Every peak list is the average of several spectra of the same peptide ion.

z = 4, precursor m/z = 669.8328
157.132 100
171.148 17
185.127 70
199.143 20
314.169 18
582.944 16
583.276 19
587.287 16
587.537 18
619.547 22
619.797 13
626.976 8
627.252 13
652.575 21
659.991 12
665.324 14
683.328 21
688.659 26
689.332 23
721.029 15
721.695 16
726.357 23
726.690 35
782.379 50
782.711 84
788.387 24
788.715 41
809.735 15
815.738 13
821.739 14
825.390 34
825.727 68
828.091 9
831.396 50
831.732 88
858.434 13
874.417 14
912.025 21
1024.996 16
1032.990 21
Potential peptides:
* ALEW[+15.9949]LADIWWDDK[+15.9949]K[+15.9949]HYNPSLK - unlikely
* ALEWLADIW[+15.9949]WDDK[+15.9949]K[+15.9949]HYNPSLK - unlikely
* ALEWLADIWW[+15.9949]DDK[+15.9949]K[+15.9949]HYNPSLK - unlikely
* ALEWLADIWWDDK[+15.9949]K[+15.9949]H[+15.9949]YNPSLK - unlikely
Fragment ions (best match): 157.132 a2, 831.732 y19^3 iso1, 185.127 b2, 831.396 y19^3, 788.715 y18^3 iso1, 788.387 y18^3, 683.328 y16^3, 314.169 b3, 721.029 y17^3, 665.324 parent-18^4, 858.434 y7

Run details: Peptides were fragmented with HCD.